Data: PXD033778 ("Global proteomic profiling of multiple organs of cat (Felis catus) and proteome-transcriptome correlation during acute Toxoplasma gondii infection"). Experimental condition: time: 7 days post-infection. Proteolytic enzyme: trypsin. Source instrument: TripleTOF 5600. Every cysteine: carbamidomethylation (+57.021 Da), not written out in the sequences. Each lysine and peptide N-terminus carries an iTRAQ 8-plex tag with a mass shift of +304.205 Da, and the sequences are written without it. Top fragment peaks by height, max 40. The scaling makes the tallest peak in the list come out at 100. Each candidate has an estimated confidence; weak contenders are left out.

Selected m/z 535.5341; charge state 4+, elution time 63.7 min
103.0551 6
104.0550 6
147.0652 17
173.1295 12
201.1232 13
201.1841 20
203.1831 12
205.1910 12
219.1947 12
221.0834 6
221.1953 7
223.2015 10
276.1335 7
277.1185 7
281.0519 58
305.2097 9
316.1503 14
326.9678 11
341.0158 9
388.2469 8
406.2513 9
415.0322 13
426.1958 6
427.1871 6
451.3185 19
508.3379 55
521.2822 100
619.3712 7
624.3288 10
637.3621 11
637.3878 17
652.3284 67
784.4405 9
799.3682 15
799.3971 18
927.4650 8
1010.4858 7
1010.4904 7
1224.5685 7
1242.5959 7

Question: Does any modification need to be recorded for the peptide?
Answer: No, none to report.

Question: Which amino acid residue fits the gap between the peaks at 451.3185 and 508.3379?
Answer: A gap of 57.0194 fits glycine (G), residue mass 57.0215.

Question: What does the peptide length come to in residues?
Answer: Residues: 13.

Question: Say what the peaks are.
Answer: imm(M) 104.0550 | int TV-CO 173.1295 | int TV 201.1232 | int FQ 276.1335 | int FE 277.1185 | int TVD 316.1503 | y_1 451.3185 | y_2 508.3379 | b_2 521.2822 | y_3-H2O 619.3712 | a_3 624.3288 | y_3 637.3878 | b_3 652.3284 | y_4 784.4405 | b_4 799.3971 | b_5 927.4650 | b_6-H2O 1010.4904 | b_8-H2O 1224.5685 | b_8 1242.5959

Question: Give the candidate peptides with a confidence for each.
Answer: TDMFQTVDLFEGK
Reliability: high

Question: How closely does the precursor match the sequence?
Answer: Expected m/z 535.5368; deviation -5.0 ppm.

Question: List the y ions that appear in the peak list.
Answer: y1, y2, y3 and y4.

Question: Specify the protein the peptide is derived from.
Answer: Transgelin (TAGLN, A0ABI8ADB1), residues 138 to 150.

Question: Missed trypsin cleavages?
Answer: No site was missed.